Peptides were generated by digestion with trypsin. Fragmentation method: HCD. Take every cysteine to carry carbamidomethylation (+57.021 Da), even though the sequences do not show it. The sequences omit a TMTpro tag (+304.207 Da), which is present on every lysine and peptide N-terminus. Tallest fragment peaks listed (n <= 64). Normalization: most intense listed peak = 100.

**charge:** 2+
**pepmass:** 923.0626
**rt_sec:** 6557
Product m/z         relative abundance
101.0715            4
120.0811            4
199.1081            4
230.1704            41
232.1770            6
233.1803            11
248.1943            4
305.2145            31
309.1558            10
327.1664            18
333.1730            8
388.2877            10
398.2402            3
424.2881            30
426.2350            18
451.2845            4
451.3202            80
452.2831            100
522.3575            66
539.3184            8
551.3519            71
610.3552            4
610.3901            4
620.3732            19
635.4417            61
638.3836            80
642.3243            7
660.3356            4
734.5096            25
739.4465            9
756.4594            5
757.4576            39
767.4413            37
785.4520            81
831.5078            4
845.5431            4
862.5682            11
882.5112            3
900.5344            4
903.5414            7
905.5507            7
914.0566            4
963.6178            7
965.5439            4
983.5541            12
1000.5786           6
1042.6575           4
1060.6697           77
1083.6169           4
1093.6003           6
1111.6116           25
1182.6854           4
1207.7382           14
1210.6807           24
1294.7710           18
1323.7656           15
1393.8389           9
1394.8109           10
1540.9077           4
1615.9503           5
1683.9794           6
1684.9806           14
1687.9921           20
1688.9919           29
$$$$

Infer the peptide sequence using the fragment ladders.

The precursor sits at m/z 923.0626 with charge 2+, so the neutral mass is 1844.111 Da.

Stepping through the y ions from the C-terminus, beginning from water plus a proton (19.018):
y1 451.3202: +432.3024 = K(+304.21)
y2 522.3575: +71.0373 = A
y3 635.4417: +113.0842 = L/I
y4 734.5096: +99.0679 = V
y5 862.5682: +128.0586 = Q
y6 963.6178: +101.0496 = T
y7 1060.6697: +97.0519 = P
y8 1207.7382: +147.0685 = F
y9 1294.7710: +87.0328 = S
y10 1393.8389: +99.0679 = V
Gap between the last y ion and the whole peptide (MH+): 451.28 = F with the terminal +304.21

b ladder, read from the N-terminal end, beginning with a proton (1.007):
b1 452.2831: +451.2758 = F with the terminal +304.21
b2 551.3519: +99.0688 = V
b3 638.3836: +87.0317 = S
b4 785.4520: +147.0684 = F
b5 882.5112: +97.0592 = P
b6 983.5541: +101.0429 = T
b7 1111.6116: +128.0575 = Q
b8 1210.6807: +99.0691 = V
b9 1323.7656: +113.0849 = L/I
b10 1394.8109: +71.0453 = A
Difference between MH+ less water and the last b ion: 432.30 = K(+304.21)

The matched peptide reads FVSFPTQVLAK and has a calculated mass of 1844.106 Da. The steps do not tell L from I, so the letters chosen there are not shown by the ladders.

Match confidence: secure, 99%
Ion assignments:
- y1, 451.3202
- y2, 522.3575
- y3, 635.4417
- y4, 734.5096
- y5, 862.5682
- y6, 963.6178
- y7, 1060.6697
- y8, 1207.7382
- y9, 1294.7710
- y10, 1393.8389
- b1, 452.2831
- b2, 551.3519
- b3, 638.3836
- b4, 785.4520
- b5, 882.5112
- b6, 983.5541
- b7, 1111.6116
- b8, 1210.6807
- b9, 1323.7656
- b10, 1394.8109
- y5-NH3, 845.5431
- y7-H2O, 1042.6575
- b3-H2O, 620.3732
- b4-H2O, 767.4413
- b6-H2O, 965.5439
- b7-H2O, 1093.6003
- a1, 424.2881
- a3, 610.3901
- a4, 757.4576
- a7, 1083.6169
- a8, 1182.6854
- prec-H2O++, 914.0566
- internal-PT, 199.1081
- internal-PTQ-H2O, 309.1558
- internal-PTQ, 327.1664
- internal-PTQV, 426.2350
- internal-PTQVL, 539.3184
- internal-PTQVLA, 610.3552
- imm Q, 101.0715
- imm F, 120.0811
- whole tag, 305.2145